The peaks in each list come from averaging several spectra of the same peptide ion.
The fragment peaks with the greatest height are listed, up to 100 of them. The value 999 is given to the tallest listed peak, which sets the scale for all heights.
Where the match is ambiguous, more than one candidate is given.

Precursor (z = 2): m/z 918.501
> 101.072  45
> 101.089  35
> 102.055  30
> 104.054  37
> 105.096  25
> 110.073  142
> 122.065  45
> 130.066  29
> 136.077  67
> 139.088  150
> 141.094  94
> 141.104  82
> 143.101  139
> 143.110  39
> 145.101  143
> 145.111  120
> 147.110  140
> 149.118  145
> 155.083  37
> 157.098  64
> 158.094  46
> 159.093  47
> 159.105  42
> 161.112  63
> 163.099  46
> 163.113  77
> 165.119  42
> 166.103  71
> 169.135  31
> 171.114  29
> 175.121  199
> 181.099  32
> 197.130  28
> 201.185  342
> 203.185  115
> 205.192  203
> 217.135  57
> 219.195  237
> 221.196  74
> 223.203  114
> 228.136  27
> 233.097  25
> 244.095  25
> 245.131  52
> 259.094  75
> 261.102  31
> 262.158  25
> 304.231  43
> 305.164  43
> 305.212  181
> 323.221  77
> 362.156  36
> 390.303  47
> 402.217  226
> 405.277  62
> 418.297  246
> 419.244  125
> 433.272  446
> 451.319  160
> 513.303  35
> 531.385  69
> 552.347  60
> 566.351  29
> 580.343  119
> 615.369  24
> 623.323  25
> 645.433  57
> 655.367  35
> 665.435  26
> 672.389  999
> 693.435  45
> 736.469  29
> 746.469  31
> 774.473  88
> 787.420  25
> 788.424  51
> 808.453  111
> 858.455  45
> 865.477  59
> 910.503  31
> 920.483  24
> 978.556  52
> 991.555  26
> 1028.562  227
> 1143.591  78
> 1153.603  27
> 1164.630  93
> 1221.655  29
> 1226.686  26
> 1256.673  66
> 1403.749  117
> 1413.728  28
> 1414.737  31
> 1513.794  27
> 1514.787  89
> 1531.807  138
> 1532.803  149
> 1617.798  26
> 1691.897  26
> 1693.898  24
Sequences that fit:
- (itraq8)-QFLDGIADGPVPFR (0.99)
Modifications: an iTRAQ 8-plex tag on the N-terminus | Chemical formula: C78[13C]7H130N21[15N]O23 | Monoisotopic mass: 1834.9884 Da | Protein: Intermembrane phospholipid transport system ATP-binding protein MlaF (mlaF, P63386) | Residues: 242-255 | Taxon: Escherichia coli | Order taken from the database: P10-V11, P12-F13
Peak identities:
  101.072 imm(Q)
  158.094 y(1)-NH3
  175.121 y(1)
  244.095 internal ADG
  305.164 y(2)-NH3
  305.212 intact tag
  402.217 y(3)-NH3
  405.277 a(1)
  419.244 y(3)
  433.272 b(1)
  552.347 a(2)
  580.343 b(2)
  615.369 y(5)
  655.367 y(6)-NH3
  665.435 a(3)
  672.389 y(6)
  693.435 b(3)
  787.420 y(7)
  808.453 b(4)
  858.455 y(8)
  865.477 b(5)
  978.556 b(6)
  1028.562 y(10)
  1143.591 y(11)
  1164.630 b(8)
  1221.655 b(9)
  1256.673 y(12)
  1403.749 y(13)

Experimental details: Organism: Escherichia coli. Fragmentation: HCD.